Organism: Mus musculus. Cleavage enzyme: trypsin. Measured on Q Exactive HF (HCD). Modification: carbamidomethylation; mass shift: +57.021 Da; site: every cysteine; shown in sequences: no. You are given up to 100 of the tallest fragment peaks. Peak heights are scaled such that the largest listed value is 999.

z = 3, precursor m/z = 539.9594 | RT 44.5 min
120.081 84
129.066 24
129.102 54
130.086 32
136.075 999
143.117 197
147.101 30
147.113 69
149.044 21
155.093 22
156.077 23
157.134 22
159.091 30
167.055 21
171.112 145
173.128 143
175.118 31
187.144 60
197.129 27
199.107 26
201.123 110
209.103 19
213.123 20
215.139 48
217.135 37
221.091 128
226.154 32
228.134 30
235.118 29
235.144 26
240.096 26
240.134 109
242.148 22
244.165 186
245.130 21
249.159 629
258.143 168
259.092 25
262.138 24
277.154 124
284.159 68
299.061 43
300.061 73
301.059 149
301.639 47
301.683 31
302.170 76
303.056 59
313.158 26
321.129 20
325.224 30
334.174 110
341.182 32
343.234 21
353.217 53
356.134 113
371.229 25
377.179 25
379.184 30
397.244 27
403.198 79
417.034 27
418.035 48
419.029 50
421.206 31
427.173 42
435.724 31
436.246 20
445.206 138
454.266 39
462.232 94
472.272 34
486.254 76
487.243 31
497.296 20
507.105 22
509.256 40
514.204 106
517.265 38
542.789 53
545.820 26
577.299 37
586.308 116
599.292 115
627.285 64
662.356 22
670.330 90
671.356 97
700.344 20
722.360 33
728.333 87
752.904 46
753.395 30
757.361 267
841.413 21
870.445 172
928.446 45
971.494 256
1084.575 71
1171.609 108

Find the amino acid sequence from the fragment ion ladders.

Given a precursor m/z of 539.9594 and a charge of 3+, the neutral mass equals 1616.856 Da.

Starting from water plus a proton (19.018), the y series reads from the C-terminus:
y1 147.113: +128.095 = K
y2 244.165: +97.052 = P
y 462.232: +218.067 = a gap (could be A + M(+15.99), or M + S, in either order)
y 599.292: +137.060 = H
y 670.330: +71.038 = A
y 757.361: +87.031 = S
y 870.445: +113.084 = L/I
y 971.494: +101.049 = T
y 1084.575: +113.081 = L/I
y 1171.609: +87.034 = S
What remains between the final y ion and the whole peptide (MH+)? 446.25 = an unresolved gap

With a proton (1.007) as the starting point, the b ladder from the N-terminus reads:
b2 277.154: +276.147 = a gap (could be L/I + Y, in either order)
b3 334.174: +57.020 = G

Between the cleavages of b 334.174 and y 1171.609, by the precursor mass: 113.09 = L/I

Result: [276.147 Da]GLSLTLSAH[218.067 Da]PK, incomplete where a mass is shown. Leu and Ile weigh the same, so both are written L.

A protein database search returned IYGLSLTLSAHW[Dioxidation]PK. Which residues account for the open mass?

- IY: calculated 276.147, observed 276.147
- W[Dioxidation]: calculated 218.069, observed 218.067
Its calculated mass is 1616.856 Da, and the precursor gives 1616.856.

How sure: 0.90
Labelled peaks:
m/z 129.102: y1-H2O
m/z 130.086: y1-NH3
m/z 136.075: immonium Y
m/z 143.117: internal-GL-CO
m/z 147.113: y1
m/z 159.091: immonium W
m/z 171.112: internal-GL
m/z 173.128: internal-LS-CO
m/z 187.144: internal-LT-CO
m/z 197.129: internal-LT-H2O
m/z 201.123: internal-LS
m/z 209.103: internal-AH
m/z 215.139: internal-LT
m/z 221.091: internal-YG
m/z 226.154: y2-H2O
m/z 240.134: internal-GLS-H2O
m/z 244.165: y2
m/z 249.159: a2
m/z 258.143: internal-GLS
m/z 277.154: b2
m/z 284.159: internal-SLT-H2O
m/z 302.170: internal-SLT
m/z 334.174: b3
m/z 356.134: internal-HW[Dioxidation]
m/z 371.229: internal-GLSL
m/z 379.184: y6++
m/z 421.206: internal-YGLS
m/z 427.173: internal-AHW[Dioxidation]
m/z 435.724: y7++
m/z 445.206: y3-NH3
m/z 462.232: y3
m/z 486.254: y8++
m/z 514.204: internal-SAHW[Dioxidation]
m/z 542.789: y9++
m/z 577.299: y10-H2O++
m/z 586.308: y10++
m/z 599.292: y4
m/z 662.356: y12-H2O++
m/z 670.330: y5
m/z 671.356: y12++
m/z 757.361: y6
m/z 870.445: y7
m/z 971.494: y8
m/z 1084.575: y9
m/z 1171.609: y10